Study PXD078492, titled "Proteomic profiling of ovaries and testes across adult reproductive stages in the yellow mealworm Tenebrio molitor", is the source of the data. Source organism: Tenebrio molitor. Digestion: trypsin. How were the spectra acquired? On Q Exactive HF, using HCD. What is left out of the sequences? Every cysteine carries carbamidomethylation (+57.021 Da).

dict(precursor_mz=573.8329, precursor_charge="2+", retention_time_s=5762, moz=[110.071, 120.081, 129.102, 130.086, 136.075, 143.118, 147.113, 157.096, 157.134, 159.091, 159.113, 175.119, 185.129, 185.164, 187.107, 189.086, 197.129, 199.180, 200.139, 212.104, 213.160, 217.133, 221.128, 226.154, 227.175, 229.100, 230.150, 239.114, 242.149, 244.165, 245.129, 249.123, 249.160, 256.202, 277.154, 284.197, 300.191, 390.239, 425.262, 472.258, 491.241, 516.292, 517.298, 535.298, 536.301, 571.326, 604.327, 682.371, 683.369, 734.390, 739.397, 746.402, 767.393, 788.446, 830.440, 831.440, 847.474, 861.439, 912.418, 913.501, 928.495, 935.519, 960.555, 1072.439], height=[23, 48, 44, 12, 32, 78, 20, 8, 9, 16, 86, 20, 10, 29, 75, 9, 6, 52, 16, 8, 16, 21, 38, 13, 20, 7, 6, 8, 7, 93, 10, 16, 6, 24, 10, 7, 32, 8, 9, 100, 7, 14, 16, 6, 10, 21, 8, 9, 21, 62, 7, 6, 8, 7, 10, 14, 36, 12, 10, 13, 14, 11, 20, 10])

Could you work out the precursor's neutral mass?
1145.651 Da, calculated as (m/z − 1.00728) × 2.

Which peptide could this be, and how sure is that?
SVIIYVPMPK [99%]

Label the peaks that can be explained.
- 129.102: y1-H2O
- 130.086: y1-NH3
- 136.075: imm(Y)
- 147.113: y1
- 159.113: a2
- 185.164: internal VI-CO
- 187.107: b2
- 197.129: internal VP
- 199.180: internal II-CO
- 213.160: internal VI
- 226.154: y2-H2O
- 227.175: internal II
- 229.100: internal PM
- 244.165: y2
- 249.160: internal IY-CO
- 277.154: internal IY
- 300.191: b3
- 390.239: internal IIY
- 472.258: y4
- 571.326: y5
- 734.390: y6
- 830.440: y7-NH3
- 847.474: y7
- 960.555: y8